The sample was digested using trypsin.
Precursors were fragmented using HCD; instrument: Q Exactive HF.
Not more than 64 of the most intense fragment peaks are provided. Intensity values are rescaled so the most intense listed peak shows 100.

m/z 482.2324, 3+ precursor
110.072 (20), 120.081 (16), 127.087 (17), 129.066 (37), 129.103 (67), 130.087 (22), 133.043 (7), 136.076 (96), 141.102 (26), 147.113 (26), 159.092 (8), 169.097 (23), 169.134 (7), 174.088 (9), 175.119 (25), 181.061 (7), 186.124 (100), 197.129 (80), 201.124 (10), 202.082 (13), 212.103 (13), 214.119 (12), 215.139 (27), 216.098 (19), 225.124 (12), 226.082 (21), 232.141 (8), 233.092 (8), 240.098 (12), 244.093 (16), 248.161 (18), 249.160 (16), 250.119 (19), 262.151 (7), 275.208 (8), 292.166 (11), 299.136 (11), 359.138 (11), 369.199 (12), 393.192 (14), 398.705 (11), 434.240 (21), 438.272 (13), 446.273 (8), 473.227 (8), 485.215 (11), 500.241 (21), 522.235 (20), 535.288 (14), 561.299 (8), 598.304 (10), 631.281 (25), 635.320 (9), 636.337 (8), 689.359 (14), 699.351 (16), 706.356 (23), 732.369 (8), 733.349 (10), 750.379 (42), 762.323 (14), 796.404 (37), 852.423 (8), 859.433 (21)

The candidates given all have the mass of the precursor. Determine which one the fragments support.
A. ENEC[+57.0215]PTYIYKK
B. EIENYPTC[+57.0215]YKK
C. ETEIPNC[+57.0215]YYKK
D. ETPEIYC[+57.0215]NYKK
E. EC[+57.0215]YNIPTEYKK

The answer is B.

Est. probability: 99%
Peaks accounted for:
ion	m/z
y1-H2O	129.10
y1-NH3	130.09
imm(C(cam))	133.04
imm(Y)	136.08
y1	147.11
a2	215.14
b2-H2O	225.12
y2	275.21
PTC[+57.0215] internal	359.14
y6²⁺	398.71
y3	438.27
y4	598.30
y5	699.35
y6	796.40